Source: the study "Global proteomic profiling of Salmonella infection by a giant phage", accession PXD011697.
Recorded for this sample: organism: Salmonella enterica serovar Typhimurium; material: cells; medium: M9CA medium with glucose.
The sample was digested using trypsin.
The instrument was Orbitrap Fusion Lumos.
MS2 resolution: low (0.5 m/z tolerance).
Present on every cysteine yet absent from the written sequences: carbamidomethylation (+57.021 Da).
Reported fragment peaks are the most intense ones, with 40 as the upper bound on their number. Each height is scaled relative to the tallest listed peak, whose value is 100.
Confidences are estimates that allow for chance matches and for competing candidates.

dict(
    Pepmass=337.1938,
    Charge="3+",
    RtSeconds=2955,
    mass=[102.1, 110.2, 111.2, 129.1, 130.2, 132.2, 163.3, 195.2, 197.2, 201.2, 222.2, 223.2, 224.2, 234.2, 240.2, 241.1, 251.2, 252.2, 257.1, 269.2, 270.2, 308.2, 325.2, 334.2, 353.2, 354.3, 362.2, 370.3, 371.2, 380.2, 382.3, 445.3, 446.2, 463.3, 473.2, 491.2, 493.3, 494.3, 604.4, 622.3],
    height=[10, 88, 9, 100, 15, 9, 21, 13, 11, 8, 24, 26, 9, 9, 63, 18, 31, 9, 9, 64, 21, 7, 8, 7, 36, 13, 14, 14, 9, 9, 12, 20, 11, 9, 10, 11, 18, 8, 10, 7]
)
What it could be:
* EKLQELHI, probability 0.98
Modified residues: none; Elemental formula: C45H76N12O14; Mass error: -0.8 ppm; Bonds covered: 3 of 7; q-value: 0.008; Precursor neutral mass: 1008.560 Da; Residues whose order the peaks leave open: E1-E5
Fragment annotation: 132.2: y1, 269.2: y2, 382.3: y3, 251.2: y2-H2O, 622.3: y5-NH3, 240.2: b2-H2O, 353.2: b3-H2O, 102.1: a1, 110.2: immonium H, 354.3: b3-H2O isotope